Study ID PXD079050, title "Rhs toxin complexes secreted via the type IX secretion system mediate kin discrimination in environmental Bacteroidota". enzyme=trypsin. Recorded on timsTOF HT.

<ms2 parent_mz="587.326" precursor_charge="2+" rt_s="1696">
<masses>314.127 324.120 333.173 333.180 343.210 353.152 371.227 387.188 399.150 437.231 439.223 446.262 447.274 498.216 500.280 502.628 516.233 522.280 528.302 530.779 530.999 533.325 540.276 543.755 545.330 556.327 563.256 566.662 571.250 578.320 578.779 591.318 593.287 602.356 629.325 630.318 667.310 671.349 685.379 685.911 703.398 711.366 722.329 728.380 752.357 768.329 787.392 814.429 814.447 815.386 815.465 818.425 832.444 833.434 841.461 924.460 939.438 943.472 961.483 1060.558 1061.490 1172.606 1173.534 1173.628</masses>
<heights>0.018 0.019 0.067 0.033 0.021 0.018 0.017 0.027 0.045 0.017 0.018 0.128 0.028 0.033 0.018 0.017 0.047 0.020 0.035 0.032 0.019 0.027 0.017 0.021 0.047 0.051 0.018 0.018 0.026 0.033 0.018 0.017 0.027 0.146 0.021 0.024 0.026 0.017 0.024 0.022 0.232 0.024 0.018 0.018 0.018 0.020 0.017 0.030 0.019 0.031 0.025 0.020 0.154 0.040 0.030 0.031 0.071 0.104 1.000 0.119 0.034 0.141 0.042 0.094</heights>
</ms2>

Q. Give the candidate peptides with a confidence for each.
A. LVEQ(+0.98)TGVIGEK (prob. 0.99)

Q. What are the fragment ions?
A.
y9: 961.48
y7: 703.40
y8: 832.44
y6: 602.36
y4: 446.26
y10: 1060.56
y9-18: 943.47
y5: 545.33
y5-17: 528.30
y3: 333.18
p-18^2+: 578.32
y10^2+: 530.78
y8-18: 814.43
b8: 841.46
int. Q(+0.98)TGV: 387.19
b7-17: 711.37
y7-18: 685.38
b6: 629.33
b7: 728.38
int. TGVI: 371.23

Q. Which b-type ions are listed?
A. b6, b7 and b8.

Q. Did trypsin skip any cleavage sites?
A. Missed sites: 0.

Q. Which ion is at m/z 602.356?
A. The signal at m/z 602.356 corresponds to y6, namely the last 6 residues (GVIGEK), charge 1+.